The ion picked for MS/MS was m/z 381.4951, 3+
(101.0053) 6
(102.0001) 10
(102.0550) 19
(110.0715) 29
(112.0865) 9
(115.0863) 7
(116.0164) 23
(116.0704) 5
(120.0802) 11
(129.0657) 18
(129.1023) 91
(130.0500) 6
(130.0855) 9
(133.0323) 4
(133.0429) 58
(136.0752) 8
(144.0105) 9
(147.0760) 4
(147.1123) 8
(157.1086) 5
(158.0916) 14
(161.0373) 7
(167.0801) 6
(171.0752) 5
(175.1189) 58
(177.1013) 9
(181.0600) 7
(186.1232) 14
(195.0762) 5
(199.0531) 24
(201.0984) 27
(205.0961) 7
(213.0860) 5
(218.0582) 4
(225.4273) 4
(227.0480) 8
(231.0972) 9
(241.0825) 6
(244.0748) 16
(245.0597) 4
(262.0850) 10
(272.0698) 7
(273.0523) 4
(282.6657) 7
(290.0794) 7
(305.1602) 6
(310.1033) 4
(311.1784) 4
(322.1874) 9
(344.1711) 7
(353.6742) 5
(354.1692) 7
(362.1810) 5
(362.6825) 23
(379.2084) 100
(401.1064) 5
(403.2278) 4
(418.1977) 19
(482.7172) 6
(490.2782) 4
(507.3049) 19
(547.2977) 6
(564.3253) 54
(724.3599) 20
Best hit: C[Carbamidomethyl]EEC[Carbamidomethyl]GKGFR, confident
Modified residues: carbamidomethylation on C1 and carbamidomethylation on C4
Chemical formula: C45H71N15O16S2
Explained intensity: 57%
Bond coverage: 7 of 8
Order taken from the database: C1-E2
Assignments:
379.2084  y3
133.0429  a1
175.1189  y1
564.3253  y5
362.6825  y6^2
724.3599  y6
418.1977  y7-H2O^2
102.0550  immonium E
507.3049  y4
158.0916  y1-NH3
186.1232  int. GK
120.0802  immonium F
262.0850  a2
322.1874  y2
112.0865  immonium R-NH3
177.1013  int. GF-CO
354.1692  y6-NH3^2
272.0698  b2-H2O
282.6657  y5^2
290.0794  b2
205.0961  int. GF
547.2977  y5-NH3
482.7172  y8-H2O^2
305.1602  y2-NH3
157.1086  y1-H2O
401.1064  b3-H2O
362.1810  y3-NH3
218.0582  int. C[Carbamidomethyl]G
490.2782  y4-NH3

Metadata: Sample conditions: run type: standard. MS2 fragmentation method: HCD. The peptides are synthetic standards.